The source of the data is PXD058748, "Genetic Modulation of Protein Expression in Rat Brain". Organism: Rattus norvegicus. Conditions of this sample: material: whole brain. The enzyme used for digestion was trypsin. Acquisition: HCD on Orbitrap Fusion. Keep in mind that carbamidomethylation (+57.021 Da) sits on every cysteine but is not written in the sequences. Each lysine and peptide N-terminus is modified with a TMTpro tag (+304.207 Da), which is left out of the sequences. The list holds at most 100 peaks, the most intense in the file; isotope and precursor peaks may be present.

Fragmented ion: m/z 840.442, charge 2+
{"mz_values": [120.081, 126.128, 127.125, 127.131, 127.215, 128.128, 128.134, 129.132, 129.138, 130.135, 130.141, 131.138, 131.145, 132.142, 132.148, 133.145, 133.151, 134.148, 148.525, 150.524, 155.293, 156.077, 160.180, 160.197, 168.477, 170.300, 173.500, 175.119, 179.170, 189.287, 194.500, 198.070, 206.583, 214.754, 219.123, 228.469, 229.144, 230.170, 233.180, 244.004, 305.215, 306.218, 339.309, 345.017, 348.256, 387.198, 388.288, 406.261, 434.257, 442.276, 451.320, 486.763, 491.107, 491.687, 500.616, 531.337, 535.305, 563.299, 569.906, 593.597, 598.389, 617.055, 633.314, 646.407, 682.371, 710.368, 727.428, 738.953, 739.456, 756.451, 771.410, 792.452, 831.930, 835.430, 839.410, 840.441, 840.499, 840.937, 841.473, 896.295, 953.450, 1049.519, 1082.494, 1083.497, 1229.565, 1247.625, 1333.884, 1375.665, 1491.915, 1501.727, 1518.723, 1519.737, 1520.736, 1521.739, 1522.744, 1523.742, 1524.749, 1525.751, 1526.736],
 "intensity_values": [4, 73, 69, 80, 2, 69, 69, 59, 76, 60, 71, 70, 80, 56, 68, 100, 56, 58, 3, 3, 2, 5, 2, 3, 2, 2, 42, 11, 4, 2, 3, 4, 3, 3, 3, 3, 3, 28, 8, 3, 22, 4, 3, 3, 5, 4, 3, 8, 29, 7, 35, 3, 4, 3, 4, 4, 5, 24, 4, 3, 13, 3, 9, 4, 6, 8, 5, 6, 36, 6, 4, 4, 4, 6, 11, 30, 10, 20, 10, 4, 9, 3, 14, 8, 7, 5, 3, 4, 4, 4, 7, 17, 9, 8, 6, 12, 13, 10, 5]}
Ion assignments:
  120.081 imm(F)
  126.128 reporter
  127.125 reporter
  127.131 reporter
  128.128 reporter
  128.134 reporter
  129.132 reporter
  129.138 reporter
  130.135 reporter
  130.141 reporter
  131.138 reporter
  131.145 reporter
  132.142 reporter
  132.148 reporter
  133.145 reporter
  133.151 reporter
  134.148 reporter
  305.215 cleaved tag
  306.218 cleaved tag iso1
  406.261 a1
  434.257 b1
  451.320 y1
  535.305 a2
  563.299 b2
  598.389 y2
  682.371 a3
  710.368 b3
  727.428 y3
  831.930 prec-NH3(2+)
  840.441 prec(2+)
  840.937 prec(2+) iso1
  953.450 b5
  1082.494 b6
  1083.497 b6 iso1
  1229.565 b7
Candidate: EEFENEFK
Probability correct: 0.95
Also possible: none
Elemental formula: C64[13C]14H116N12[15N]4O24
Calculated monoisotopic mass: 1678.8699 Da
Bonds covered: 6 of 7
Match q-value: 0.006
Protein's organism: Rattus norvegicus